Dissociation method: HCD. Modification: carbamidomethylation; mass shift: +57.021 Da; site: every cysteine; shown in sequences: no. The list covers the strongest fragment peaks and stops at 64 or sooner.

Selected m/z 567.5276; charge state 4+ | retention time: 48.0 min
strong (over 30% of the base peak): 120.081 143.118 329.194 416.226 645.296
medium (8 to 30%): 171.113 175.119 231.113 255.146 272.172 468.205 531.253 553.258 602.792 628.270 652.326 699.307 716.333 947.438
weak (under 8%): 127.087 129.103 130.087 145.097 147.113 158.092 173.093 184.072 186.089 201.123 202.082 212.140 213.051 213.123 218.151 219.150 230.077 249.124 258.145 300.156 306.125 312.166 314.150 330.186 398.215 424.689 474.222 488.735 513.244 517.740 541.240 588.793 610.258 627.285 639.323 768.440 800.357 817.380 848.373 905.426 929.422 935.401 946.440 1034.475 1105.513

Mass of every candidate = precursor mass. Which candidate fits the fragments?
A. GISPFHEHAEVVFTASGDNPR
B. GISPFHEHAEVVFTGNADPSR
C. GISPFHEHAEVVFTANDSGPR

Option C.

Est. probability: 0.99
Interpreted peaks:
175.119: y1 +R
272.172: y2 +P
329.194: y3 +G
416.226: y4 +S
531.253: y5 +D
645.296: y6 +N
716.333: y7 +A
817.380: y8 +T
171.113: b2 +GI
258.145: b3 +S
639.323: b6 +PFH
905.426: b8 +EH
488.735: b9^2 +A
1105.513: b10 +E
553.258: b10^2
602.792: b11^2 +V
652.326: b12^2 +V
158.092: y1-NH3
255.146: y2-NH3
312.166: y3-NH3
398.215: y4-H2O
513.244: y5-H2O
627.285: y6-H2O
628.270: y6-NH3
314.150: y6-H2O^2
699.307: y7-NH3
800.357: y8-NH3
946.440: y9-H2O
143.118: a2
145.097: int(TA-CO)
173.093: int(TA)
186.089: int(AN)
201.123: int(IS)
202.082: int(ND-CO)
230.077: int(ND)
231.113: int(FT-H2O)
249.124: int(FT)
300.156: int(AEV)
120.081: imm. F